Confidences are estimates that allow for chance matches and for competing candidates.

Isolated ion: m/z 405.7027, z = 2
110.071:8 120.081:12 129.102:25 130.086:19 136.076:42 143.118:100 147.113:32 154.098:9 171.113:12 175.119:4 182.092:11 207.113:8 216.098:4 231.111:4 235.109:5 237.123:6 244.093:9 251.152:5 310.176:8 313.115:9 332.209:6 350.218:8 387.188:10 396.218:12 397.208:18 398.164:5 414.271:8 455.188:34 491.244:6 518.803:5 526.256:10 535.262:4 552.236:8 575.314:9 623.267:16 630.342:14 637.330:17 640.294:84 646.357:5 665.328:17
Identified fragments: y1-H2O = 129.102, y1-NH3 = 130.086, imm Y = 136.076, a2 = 143.118, y1 = 147.113, b2 = 171.113, internal NE-CO = 216.098, internal NE = 244.093, y2 = 310.176, y3 = 397.208, y4 = 526.256, y5-NH3 = 623.267, y5 = 640.294
Leading candidate: GINESYK
Estimated confidence: very strong
Lower-ranked matches: none close
Chemical formula: C35H55N9O13
Matched intensity: 61%
Backbone bonds with an ion: 5 of 6
Species: Homo sapiens
Measured neutral mass: 809.391 Da
Residues whose order the peaks leave open: G1-I2

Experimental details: Biological source: Homo sapiens. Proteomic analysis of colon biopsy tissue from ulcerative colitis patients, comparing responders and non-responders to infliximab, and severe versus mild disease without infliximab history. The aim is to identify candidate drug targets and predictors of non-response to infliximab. Sample conditions: material: colon biopsy tissue; clinical group: severe ulcerative colitis; treatment: none (no infliximab history). Digest: trypsin. For these measurements the instrument was Orbitrap Exploris 480 and fragmentation was done by HCD.